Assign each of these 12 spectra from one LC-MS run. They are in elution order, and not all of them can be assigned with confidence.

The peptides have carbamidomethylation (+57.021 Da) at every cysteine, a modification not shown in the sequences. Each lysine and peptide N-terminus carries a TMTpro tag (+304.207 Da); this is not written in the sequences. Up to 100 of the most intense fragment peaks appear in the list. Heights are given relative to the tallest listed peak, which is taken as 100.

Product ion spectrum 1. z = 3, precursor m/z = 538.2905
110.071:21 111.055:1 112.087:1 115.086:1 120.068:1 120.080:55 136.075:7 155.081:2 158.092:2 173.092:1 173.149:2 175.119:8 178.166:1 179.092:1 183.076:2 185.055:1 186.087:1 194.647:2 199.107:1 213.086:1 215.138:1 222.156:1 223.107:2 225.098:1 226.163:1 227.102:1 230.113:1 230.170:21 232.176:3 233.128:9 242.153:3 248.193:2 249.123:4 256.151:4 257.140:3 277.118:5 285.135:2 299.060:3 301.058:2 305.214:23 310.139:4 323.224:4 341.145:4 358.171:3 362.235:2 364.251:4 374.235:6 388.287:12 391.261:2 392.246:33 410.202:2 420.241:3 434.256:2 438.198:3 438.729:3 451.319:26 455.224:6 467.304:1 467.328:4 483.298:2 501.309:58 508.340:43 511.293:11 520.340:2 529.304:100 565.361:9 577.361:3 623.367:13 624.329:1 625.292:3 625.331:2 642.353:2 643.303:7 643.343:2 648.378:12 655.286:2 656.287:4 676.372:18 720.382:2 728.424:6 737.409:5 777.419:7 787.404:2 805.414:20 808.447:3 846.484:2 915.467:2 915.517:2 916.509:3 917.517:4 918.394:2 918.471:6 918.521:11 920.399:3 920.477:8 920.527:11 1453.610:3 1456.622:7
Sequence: SHFEANN(+0.98)GK
Confidence: 0.99
Annotation: y1 at 451.319, y1++ at 226.163, y2 at 508.340, y3 at 623.367, y4 at 737.409, y5 at 808.447, b1 at 392.246, b2 at 529.304, b3 at 676.372, b4 at 805.414, b5++ at 438.729, y4-NH3 at 720.382, b2-H2O at 511.293, b2-H2O++ at 256.151, b4-H2O at 787.404, a1 at 364.251, a2 at 501.309, a3 at 648.378, a4 at 777.419, internal-AN-CO at 158.092, internal-AN at 186.087, internal-FE-CO at 249.123, internal-HF-CO at 257.140, internal-FE at 277.118, internal-HF at 285.135, immonium H at 110.071, immonium F at 120.080, cleaved tag at 305.214

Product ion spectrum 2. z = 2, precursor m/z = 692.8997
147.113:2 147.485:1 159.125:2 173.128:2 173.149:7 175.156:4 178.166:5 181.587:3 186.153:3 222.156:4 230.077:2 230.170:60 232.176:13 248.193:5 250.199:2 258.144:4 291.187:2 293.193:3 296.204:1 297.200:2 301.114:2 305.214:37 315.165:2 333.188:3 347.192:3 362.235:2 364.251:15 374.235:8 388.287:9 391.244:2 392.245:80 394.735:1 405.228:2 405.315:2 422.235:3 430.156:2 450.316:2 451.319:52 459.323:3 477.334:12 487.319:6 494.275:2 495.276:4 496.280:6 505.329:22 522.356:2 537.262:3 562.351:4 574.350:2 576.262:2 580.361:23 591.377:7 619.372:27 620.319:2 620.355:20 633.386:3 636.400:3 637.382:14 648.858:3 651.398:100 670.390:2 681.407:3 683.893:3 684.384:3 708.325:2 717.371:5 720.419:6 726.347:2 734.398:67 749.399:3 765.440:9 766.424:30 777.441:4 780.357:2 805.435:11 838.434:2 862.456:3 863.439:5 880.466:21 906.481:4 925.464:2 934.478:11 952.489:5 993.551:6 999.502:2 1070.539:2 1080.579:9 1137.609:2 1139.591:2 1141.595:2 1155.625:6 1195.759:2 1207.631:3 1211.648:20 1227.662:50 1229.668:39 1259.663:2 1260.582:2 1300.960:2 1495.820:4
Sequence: SINN(+0.98)AEK
Confidence: 0.99
Annotation: y1 at 451.319, y2 at 580.361, y3 at 651.398, y4 at 766.424, y5 at 880.466, y6 at 993.551, b1 at 392.245, b2 at 505.329, b3 at 619.372, b4 at 734.398, b5 at 805.435, b6 at 934.478, y2-H2O at 562.351, y3-H2O at 633.386, y4-NH3 at 749.399, y5-H2O at 862.456, y5-NH3 at 863.439, b2-H2O at 487.319, b4-NH3 at 717.371, a1 at 364.251, a2 at 477.334, a3 at 591.377, a5 at 777.441, a6 at 906.481, parent-H2O++ at 683.893, parent-NH3++ at 684.384, internal-NN(+0.98) at 230.077, internal-NN(+0.98)A at 301.114, internal-NN(+0.98)AE at 430.156, cleaved tag at 305.214

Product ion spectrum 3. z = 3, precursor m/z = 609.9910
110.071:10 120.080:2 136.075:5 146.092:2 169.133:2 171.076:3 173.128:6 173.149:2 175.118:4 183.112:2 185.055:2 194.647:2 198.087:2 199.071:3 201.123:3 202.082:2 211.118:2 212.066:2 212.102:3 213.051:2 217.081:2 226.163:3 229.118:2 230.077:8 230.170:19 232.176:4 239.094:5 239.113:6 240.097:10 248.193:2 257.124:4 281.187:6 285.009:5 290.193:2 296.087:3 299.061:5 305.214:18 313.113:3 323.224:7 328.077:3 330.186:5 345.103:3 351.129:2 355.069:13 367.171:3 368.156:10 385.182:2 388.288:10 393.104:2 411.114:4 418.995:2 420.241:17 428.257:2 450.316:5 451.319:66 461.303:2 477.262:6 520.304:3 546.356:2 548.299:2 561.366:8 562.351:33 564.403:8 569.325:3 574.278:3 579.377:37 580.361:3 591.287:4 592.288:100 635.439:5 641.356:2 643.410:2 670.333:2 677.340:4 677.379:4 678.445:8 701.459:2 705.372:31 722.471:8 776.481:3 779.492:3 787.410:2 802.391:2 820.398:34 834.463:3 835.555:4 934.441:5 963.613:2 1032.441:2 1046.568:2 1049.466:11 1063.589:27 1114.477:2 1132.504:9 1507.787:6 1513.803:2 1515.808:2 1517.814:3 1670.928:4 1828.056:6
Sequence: N(+0.98)GDIDNDTVQK
Confidence: 0.99
Annotation: y1 at 451.319, y1++ at 226.163, y2 at 579.377, y2++ at 290.193, y3 at 678.445, y4 at 779.492, b1 at 420.241, b2 at 477.262, b3 at 592.288, b4 at 705.372, b5 at 820.398, b6 at 934.441, b7 at 1049.466, y2-H2O at 561.366, y2-NH3 at 562.351, b3-H2O at 574.278, b5-H2O at 802.391, b7-NH3 at 1032.441, b8-H2O at 1132.504, a4 at 677.379, internal-TV-CO at 173.128, internal-TV-H2O at 183.112, internal-DT-H2O at 199.071, internal-TV at 201.123, internal-DN-CO at 202.082, internal-DT at 217.081, internal-DI at 229.118, internal-DN at 230.077, internal-DND at 345.103, cleaved tag at 305.214

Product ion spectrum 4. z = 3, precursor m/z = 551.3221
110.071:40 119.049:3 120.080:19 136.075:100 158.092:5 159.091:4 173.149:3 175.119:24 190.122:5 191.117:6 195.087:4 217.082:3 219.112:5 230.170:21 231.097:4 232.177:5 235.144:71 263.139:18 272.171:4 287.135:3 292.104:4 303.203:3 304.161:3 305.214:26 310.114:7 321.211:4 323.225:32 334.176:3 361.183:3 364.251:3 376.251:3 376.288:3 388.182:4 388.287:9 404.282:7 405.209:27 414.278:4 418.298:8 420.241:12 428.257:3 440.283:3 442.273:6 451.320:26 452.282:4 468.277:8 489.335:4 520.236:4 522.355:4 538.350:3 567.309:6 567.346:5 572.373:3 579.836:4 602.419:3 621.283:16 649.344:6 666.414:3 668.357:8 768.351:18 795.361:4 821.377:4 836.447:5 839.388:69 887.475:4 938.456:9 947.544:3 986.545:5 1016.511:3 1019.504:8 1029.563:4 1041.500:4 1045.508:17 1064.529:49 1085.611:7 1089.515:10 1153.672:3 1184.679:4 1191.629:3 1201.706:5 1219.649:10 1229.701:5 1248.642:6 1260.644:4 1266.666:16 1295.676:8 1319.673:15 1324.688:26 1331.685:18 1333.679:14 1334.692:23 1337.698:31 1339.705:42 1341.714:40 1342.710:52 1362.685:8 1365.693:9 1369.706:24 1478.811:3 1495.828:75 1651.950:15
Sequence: none found

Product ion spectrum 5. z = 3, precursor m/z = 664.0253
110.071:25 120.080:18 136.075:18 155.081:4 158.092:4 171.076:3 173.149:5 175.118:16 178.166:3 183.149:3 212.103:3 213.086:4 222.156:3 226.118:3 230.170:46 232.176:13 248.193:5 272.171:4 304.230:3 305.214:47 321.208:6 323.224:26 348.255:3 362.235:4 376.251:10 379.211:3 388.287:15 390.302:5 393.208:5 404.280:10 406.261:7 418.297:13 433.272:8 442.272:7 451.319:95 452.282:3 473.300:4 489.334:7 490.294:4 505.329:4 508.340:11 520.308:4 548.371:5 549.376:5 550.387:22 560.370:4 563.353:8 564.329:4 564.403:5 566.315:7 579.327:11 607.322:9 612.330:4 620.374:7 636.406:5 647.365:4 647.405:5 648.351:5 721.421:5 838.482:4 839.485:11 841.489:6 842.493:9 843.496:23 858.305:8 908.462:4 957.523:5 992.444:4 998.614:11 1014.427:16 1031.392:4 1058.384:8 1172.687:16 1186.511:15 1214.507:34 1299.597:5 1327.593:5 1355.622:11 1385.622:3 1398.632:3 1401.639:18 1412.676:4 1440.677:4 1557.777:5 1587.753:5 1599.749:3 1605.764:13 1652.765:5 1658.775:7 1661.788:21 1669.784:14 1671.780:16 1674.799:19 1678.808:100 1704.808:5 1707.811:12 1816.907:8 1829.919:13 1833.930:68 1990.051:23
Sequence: QGEEEDAEIIVK plus a sodium ion in place of a proton (+21.982 Da), site not determined
Confidence: 0.90
Annotation: y1 at 451.319, y2 at 550.387, y6 at 998.614, y11 at 1557.777, b1 at 433.272, b2 at 490.294, b6 at 992.444, b8 at 1214.507, b9 at 1327.593, b10 at 1440.677, a8 at 1186.511, a9 at 1299.597, a10 at 1412.676, parent at 1990.051, cleaved tag at 305.214

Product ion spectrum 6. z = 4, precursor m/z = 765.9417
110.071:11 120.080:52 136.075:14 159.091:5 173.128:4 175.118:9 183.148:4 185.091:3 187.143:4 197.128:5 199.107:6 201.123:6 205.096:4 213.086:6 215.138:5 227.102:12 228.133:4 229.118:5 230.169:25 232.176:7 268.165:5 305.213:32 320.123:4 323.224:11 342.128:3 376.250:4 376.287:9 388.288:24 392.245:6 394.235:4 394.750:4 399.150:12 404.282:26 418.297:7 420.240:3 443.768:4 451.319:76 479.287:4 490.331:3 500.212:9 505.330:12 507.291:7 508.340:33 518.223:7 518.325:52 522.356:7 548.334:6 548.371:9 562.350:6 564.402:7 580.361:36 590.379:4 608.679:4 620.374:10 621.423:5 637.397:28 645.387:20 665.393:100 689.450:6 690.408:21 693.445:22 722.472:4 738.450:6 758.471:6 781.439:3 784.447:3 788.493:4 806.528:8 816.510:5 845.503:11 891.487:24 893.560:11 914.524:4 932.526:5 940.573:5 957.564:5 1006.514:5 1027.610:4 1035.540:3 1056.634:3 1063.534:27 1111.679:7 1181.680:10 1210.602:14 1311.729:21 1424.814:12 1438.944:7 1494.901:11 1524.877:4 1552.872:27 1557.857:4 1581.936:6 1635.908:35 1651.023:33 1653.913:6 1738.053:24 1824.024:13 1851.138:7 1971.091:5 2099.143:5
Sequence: VNFPEN(+0.98)GFLSPDKLSLLEK
Confidence: 0.99
Annotation: y1 at 451.319, y2 at 580.361, y3 at 693.445, y4 at 806.528, y5 at 893.560, y7 at 1438.944, y9 at 1651.023, y10 at 1738.053, y11 at 1851.138, b1 at 404.282, b2 at 518.325, b3 at 665.393, b5 at 891.487, b6 at 1006.514, b7 at 1063.534, b8 at 1210.602, y2-H2O at 562.350, a1 at 376.287, a2 at 490.331, a3 at 637.397, a7 at 1035.540, internal-LS-CO at 173.128, internal-SP at 185.091, internal-PE-CO at 199.107, internal-LS at 201.123, internal-GF at 205.096, internal-PD at 213.086, internal-PE at 227.102, internal-N(+0.98)GF at 320.123, internal-PEN(+0.98) at 342.128, internal-PEN(+0.98)G at 399.150, internal-DK at 548.334, internal-PDK at 645.387, internal-PDKL at 758.471, internal-PDKLS at 845.503, immonium F at 120.080, cleaved tag at 305.213

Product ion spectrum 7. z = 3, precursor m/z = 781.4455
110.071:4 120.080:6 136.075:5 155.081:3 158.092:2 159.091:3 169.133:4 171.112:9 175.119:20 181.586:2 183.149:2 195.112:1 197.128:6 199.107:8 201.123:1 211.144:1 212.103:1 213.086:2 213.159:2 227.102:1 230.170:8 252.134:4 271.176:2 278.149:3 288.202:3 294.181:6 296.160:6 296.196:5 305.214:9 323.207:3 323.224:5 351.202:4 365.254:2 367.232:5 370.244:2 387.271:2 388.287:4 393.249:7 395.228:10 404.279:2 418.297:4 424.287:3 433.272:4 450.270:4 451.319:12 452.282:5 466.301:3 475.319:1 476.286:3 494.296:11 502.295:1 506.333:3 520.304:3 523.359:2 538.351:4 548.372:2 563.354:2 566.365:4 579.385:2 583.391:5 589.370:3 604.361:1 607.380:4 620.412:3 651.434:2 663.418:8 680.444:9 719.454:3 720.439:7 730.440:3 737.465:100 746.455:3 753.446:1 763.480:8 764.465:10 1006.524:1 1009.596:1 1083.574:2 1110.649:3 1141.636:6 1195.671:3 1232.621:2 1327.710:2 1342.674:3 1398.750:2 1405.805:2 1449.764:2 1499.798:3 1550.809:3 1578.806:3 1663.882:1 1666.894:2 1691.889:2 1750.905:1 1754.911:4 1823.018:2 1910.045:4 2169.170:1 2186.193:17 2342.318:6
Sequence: QSPLITAWPEELISK with a sodium ion in place of a proton (+21.982 Da); the site is not settled
Confidence: 0.40
Lower-ranked matches: something else (confidence 0.60)
Annotation: y1 at 451.319, y2 at 538.351, y3 at 651.434, y7 at 1141.636, y8 at 1327.710, y9 at 1398.750, y10 at 1499.798, y13 at 1823.018, y14 at 1910.045, b1 at 433.272, b2 at 520.304, b4 at 730.440, b10 at 1449.764, b11 at 1578.806, b12 at 1691.889, b2-H2O at 502.295, a11 at 1550.809, parent at 2342.318, immonium W at 159.091, cleaved tag at 305.214

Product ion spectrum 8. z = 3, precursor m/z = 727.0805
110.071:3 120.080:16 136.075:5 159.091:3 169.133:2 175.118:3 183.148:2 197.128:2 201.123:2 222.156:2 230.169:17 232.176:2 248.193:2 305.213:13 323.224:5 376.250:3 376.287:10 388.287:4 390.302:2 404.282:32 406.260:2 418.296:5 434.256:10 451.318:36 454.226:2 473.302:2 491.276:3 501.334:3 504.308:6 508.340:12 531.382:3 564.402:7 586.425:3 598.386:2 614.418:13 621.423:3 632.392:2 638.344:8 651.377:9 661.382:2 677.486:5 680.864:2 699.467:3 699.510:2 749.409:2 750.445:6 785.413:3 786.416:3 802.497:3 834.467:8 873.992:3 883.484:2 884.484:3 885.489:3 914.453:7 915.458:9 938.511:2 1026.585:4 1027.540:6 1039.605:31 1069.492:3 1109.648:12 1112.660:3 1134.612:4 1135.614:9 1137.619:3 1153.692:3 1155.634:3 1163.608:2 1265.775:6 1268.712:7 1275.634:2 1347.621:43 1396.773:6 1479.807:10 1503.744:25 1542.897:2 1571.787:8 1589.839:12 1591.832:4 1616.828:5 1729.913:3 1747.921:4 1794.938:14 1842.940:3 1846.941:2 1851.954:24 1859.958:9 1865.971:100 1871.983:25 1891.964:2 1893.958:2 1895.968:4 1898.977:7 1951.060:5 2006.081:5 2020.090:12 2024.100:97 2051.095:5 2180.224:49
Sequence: EGFFELIPQDLIK + a sodium ion in place of a proton (+21.982 Da) (site open)
Confidence: 0.90
Annotation: y1 at 451.318, y2 at 564.402, y3 at 677.486, y6 at 1039.605, y8 at 1265.775, b1 at 434.256, b2 at 491.276, b3 at 638.344, b4 at 785.413, b5 at 914.453, b6 at 1027.540, a1 at 406.260, immonium F at 120.080, cleaved tag at 305.213

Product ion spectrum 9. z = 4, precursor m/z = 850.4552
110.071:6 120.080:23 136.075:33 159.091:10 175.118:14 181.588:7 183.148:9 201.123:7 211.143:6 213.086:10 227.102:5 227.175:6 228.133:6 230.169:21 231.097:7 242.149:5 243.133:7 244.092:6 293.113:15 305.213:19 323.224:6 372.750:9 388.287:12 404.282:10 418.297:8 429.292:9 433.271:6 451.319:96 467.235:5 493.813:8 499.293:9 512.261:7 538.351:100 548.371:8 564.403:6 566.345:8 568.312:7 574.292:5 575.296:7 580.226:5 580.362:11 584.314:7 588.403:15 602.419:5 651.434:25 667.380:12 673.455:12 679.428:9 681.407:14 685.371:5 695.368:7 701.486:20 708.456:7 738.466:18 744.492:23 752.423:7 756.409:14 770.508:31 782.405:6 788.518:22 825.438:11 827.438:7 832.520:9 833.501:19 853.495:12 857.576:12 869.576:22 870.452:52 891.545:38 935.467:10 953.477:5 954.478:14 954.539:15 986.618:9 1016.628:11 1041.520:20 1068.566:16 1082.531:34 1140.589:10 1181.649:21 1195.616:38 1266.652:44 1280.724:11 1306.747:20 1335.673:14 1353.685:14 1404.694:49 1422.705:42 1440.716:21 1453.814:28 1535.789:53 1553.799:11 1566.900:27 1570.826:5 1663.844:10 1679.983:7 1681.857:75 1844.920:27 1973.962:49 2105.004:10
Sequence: GHWANPDLASSLQYEMLLLTDSISK picked at isotope +1
Confidence: 0.99
Annotation: y1 at 451.319, y2 at 538.351, y3 at 651.434, y4 at 738.466, y5 at 853.495, y6 at 954.539, b2 at 499.293, b3 at 685.371, b4 at 756.409, b5 at 870.452, b7 at 1082.531, b8 at 1195.616, b9 at 1266.652, b10 at 1353.685, b11 at 1440.716, b12 at 1553.799, b13 at 1681.857, b14 at 1844.920, b15 at 1973.962, b16 at 2105.004, b10-H2O at 1335.673, b11-H2O at 1422.705, b12-H2O at 1535.789, b13-H2O at 1663.844, internal-SL at 201.123, internal-PD at 213.086, internal-LL at 227.175, internal-LQ at 242.149, internal-YE at 293.113, immonium H at 110.071, immonium Y at 136.075, immonium W at 159.091, cleaved tag at 305.213

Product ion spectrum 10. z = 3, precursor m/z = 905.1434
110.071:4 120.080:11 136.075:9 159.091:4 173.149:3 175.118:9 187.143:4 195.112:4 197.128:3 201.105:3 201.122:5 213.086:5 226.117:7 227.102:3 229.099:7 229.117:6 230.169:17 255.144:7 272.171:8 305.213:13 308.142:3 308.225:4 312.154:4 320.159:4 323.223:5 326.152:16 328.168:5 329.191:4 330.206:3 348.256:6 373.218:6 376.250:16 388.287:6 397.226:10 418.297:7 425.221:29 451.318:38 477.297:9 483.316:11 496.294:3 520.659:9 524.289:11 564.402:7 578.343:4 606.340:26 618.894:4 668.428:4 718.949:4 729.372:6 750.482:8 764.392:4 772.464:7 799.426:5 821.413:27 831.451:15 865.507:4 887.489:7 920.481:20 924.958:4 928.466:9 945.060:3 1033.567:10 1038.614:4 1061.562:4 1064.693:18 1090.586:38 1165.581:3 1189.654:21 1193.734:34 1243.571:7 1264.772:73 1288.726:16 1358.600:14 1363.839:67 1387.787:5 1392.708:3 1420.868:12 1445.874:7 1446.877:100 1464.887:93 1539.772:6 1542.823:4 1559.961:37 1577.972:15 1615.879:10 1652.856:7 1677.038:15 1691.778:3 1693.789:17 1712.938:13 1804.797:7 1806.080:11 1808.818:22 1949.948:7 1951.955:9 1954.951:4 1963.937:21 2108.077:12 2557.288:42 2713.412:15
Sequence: ATEPQMVLFNLYDDWLK + a sodium ion in place of a proton (+21.982 Da) (site open)
Confidence: 0.90
Annotation: y1 at 451.318, y2 at 564.402, y3 at 750.482, y4 at 865.507, y6 at 1165.581, y8 at 1392.708, y9 at 1539.772, y10 at 1652.856, y14 at 2108.077, b1 at 376.250, b2 at 477.297, b3 at 606.340, b5 at 831.451, b7 at 1061.562, b14 at 1963.937, a1 at 348.256, a3 at 578.343, a7 at 1033.567, parent at 2713.412, immonium F at 120.080, immonium Y at 136.075, immonium W at 159.091, cleaved tag at 305.213

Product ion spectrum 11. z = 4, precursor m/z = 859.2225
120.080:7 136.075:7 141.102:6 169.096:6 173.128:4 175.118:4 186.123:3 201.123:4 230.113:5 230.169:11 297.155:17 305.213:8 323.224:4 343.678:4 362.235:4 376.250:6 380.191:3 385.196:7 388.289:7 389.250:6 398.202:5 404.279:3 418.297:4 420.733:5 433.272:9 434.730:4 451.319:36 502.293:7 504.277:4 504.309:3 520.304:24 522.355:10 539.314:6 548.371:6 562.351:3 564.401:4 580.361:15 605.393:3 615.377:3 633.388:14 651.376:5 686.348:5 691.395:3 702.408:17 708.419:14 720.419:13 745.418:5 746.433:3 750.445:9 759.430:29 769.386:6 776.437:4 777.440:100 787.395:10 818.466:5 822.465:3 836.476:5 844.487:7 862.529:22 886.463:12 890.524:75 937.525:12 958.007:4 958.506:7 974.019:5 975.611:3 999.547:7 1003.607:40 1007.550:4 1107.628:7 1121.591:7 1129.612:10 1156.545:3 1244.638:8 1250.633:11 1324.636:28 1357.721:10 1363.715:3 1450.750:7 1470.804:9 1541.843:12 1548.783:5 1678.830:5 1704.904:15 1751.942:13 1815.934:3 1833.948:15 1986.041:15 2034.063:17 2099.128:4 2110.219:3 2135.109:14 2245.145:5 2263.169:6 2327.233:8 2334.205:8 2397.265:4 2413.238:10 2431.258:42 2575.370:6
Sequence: GASLSGLLPAQTSLEYALLDAVTQQEK and a sodium ion in place of a proton (+21.982 Da), position not fixed by the fragments
Confidence: 0.90
Annotation: y1 at 451.319, y2 at 580.361, y3 at 708.419, y4 at 836.476, y5 at 937.525, y7 at 1107.628, y8 at 1244.638, y9 at 1357.721, y10 at 1470.804, y11 at 1541.843, y12 at 1704.904, y13 at 1833.948, y14++ at 974.019, y15 at 2034.063, y16 at 2135.109, y17 at 2263.169, y18 at 2334.205, y19 at 2431.258, b1 at 362.235, b2 at 433.272, b3 at 520.304, b4 at 633.388, b5 at 720.419, b6 at 777.440, b7 at 890.524, b8 at 1003.607, b20 at 2327.233, y2-H2O at 562.351, y3-NH3 at 691.395, y4-H2O at 818.466, y13-H2O at 1815.934, y17-H2O at 2245.145, y19-H2O at 2413.238, b3-H2O at 502.293, b4-H2O at 615.377, b5-H2O at 702.408, b6-H2O at 759.430, a4 at 605.393, a7 at 862.529, a8 at 975.611, internal-PA-CO at 141.102, internal-PA at 169.096, internal-SL-CO at 173.128, internal-SL at 201.123, internal-QT at 230.113, internal-PAQ at 297.155, internal-PAQT at 398.202, immonium Y at 136.075, cleaved tag at 305.213

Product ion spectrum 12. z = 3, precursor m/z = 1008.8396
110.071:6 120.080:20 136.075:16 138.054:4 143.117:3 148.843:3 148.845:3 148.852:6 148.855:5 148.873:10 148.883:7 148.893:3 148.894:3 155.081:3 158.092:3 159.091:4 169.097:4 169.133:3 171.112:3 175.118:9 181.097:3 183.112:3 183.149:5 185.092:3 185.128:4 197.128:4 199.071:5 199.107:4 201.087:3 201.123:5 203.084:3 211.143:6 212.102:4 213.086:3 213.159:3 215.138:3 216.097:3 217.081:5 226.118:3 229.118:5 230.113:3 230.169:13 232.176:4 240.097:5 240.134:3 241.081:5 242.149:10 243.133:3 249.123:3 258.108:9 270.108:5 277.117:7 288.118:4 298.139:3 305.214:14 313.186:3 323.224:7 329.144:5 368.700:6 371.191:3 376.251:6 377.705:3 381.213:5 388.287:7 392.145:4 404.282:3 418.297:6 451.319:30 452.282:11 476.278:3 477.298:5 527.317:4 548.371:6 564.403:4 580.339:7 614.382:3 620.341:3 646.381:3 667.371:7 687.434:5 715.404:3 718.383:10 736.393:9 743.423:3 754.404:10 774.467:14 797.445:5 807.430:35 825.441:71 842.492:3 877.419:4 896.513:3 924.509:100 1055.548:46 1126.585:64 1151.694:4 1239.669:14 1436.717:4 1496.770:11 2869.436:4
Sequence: FQSSAVMALQEASEAYLVGLFEDTN
Confidence: 0.90
Annotation: b1 at 452.282, b2 at 580.339, b3 at 667.371, b4 at 754.404, b5 at 825.441, b6 at 924.509, b7 at 1055.548, b8 at 1126.585, b9 at 1239.669, b11 at 1496.770, y2-H2O at 216.097, y2-NH3 at 217.081, b4-H2O at 736.393, b5-H2O at 807.430, a5 at 797.445, a6 at 896.513, internal-AV-CO at 143.117, internal-AV at 171.112, internal-AL at 185.128, internal-EA at 201.087, internal-MA at 203.084, internal-LV at 213.159, internal-QE-CO at 230.113, internal-QE-H2O at 240.097, internal-LQ at 242.149, internal-FE-CO at 249.123, internal-QE at 258.108, internal-EAS-H2O at 270.108, internal-FE at 277.117, internal-EAS at 288.118, internal-ALQ at 313.186, internal-QEA at 329.144, internal-LQE at 371.191, internal-FED at 392.145, immonium F at 120.080, immonium Y at 136.075, cleaved tag at 305.214

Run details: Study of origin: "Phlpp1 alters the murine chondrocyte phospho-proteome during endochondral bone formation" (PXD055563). Organism of origin: Mus musculus. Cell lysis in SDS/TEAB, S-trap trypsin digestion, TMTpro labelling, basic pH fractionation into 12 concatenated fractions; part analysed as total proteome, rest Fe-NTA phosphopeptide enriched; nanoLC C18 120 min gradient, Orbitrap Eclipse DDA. Sample details: material: chondrocytes; extract: total protein (unenriched); fraction: 11. Enzyme: trypsin.